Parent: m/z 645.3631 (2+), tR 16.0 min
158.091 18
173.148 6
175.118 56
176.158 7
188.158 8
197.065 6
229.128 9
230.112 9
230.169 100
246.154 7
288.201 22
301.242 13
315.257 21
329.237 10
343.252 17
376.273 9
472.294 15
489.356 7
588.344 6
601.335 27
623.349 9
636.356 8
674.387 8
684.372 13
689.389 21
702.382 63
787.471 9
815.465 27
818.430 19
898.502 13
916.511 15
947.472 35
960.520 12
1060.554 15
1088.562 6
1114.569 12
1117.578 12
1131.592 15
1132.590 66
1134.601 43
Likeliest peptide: (tmt)-IEETITQAR (confidence 0.50); (tmt)-LEETITQAR (confidence 0.50)
Neutral mass: 1288.712 Da
Peak annotations for the first candidate: 158.091 y1-NH3; 175.118 y1; 229.128 y2-NH3; 230.112 int. TQ; 230.169 tag ion; 246.154 y2; 315.257 a1; 343.252 b1; 472.294 b2; 588.344 y5; 601.335 b3; 636.356 p-H2O²⁺; 674.387 a4; 684.372 b4-H2O; 689.389 y6; 702.382 b4; 787.471 a5; 815.465 b5; 818.430 y7; 898.502 b6-H2O; 916.511 b6; 947.472 y8

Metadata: The peptides result from digestion with trypsin. The spectra were recorded with HCD fragmentation.